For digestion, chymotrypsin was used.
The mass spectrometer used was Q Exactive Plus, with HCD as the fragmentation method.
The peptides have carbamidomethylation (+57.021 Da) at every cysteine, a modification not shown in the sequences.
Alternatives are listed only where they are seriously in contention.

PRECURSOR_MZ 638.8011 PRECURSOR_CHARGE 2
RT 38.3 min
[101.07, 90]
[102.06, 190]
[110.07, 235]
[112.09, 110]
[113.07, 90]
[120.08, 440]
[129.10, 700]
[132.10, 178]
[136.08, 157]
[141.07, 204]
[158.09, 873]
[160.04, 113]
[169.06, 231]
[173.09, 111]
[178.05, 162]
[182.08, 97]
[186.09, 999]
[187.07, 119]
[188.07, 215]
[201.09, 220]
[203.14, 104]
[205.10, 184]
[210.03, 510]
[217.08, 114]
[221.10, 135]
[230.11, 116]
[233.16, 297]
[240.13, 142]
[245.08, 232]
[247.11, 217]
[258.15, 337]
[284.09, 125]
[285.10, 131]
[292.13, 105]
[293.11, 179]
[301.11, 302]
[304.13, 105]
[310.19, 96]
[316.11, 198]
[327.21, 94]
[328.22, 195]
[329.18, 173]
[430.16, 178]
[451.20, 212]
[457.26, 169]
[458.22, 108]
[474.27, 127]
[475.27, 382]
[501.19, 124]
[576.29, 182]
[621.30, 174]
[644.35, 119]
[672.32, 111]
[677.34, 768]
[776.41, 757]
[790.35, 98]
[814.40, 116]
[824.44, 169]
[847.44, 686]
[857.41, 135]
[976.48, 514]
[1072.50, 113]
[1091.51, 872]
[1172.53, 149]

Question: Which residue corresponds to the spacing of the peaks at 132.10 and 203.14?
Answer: Peak-to-peak difference 71.04; matches alanine (A), residue mass 71.04.

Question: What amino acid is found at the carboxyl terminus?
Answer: L/I, leucine or isoleucine.

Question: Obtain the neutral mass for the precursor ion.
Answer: 1275.588 Da, calculated as (m/z − 1.00728) × 2.

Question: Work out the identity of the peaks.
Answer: 132.10 -> y1 | 203.14 -> y2 | 576.29 -> y5 | 677.34 -> y6 | 776.41 -> y7 | 847.44 -> y8 | 976.48 -> y9 | 1091.51 -> y10 | 186.09 -> b2 | 301.11 -> b3 | 430.16 -> b4 | 501.19 -> b5 | 857.41 -> b8 | 169.06 -> b2-NH3 | 284.09 -> b3-NH3 | 158.09 -> a2 | 173.09 -> internal-EA-CO | 187.07 -> internal-AD | 201.09 -> internal-EA | 217.08 -> internal-DE-CO | 245.08 -> internal-DE | 316.11 -> internal-ADE | 102.06 -> imm. E | 112.09 -> imm. R-NH3

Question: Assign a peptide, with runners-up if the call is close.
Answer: NADEAVTRGCAL
Match probability: 0.99

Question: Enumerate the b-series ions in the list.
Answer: b2, b3, b4, b5 and b8.

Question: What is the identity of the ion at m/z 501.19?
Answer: The peak at m/z 501.19 belongs to b5, i.e. the first 5 residues (NADEA), charge 1+.

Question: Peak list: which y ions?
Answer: y1, y2, y5, y6, y7, y8, y9 and y10.